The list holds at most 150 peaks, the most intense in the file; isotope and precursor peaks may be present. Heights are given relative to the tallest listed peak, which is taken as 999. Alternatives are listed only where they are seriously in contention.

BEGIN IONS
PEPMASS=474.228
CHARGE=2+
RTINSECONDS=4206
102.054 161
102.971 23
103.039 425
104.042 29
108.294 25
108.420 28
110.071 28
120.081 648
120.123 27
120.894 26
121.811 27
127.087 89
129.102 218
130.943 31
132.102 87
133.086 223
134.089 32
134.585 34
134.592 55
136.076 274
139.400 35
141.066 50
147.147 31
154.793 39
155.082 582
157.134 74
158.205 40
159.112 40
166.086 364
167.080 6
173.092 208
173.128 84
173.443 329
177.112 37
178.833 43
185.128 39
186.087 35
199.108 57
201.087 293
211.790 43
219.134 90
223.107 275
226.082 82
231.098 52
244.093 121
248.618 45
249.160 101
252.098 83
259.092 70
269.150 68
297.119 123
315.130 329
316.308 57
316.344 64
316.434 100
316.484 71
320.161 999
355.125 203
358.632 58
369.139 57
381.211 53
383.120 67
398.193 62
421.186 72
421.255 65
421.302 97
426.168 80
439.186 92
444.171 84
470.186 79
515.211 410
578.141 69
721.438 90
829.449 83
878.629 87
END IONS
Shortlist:
1) AEENALPGF	fairly high, 95%
Formula: C42H62N10O15 | Backbone bonds with an ion: 6 of 8 | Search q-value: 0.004 | Source protein: Phosphopantothenate--cysteine ligase (PPCS, Q9HAB8) | Neutral mass: 946.441 Da
Fragment assignments:
* 102.05 = immonium E
* 120.08 = immonium F
* 166.09 = y_1
* 173.09 = a_2
* 201.09 = b_2
* 223.11 = y_2
* 297.12 = internal-ENA-H2O
* 315.13 = internal-ENA
* 320.16 = y_3
* 426.17 = b_4-H2O
* 444.17 = b_4
* 515.21 = b_5

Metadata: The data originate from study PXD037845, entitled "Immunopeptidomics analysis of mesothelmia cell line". organism=Homo sapiens. Note that the peptides were measured with no protease digestion. The mass spectrometer used for acquisition was Orbitrap Fusion.